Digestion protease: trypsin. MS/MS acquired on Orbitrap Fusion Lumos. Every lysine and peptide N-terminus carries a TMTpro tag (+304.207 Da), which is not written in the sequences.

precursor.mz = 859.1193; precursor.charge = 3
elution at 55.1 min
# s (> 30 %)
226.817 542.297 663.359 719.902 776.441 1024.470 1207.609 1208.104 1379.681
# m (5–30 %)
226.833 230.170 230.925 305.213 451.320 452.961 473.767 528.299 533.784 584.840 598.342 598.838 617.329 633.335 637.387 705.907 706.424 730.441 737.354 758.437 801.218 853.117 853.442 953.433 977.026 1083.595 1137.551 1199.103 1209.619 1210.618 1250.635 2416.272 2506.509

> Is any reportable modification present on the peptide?
None to report.

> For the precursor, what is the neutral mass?
The calculation (m/z − 1.00728) × 3 returns 2574.336 Da.

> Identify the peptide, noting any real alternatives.
VRQEEHIELIASENYTSPR
Match probability: 0.99
Lower-ranked matches: nothing close

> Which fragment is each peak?
y6 (737.354) | y8 (953.433) | y9 (1024.470) | y10 (1137.551) | y11 (1250.635) | y12 (1379.681) | b5^2 (473.767) | b6 (1083.595) | b6^2 (542.297) | b7^2 (598.838) | b8^2 (663.359) | b9^2 (719.902) | b10^2 (776.441) | b14^2 (977.026) | b6-NH3^2 (533.784) | parent-H2O^3 (853.117) | parent-NH3^3 (853.442) | tag ion (305.213)

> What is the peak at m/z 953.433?
Assignment for m/z 953.433: y8, i.e. the last 8 residues (SENYTSPR), charge 1+.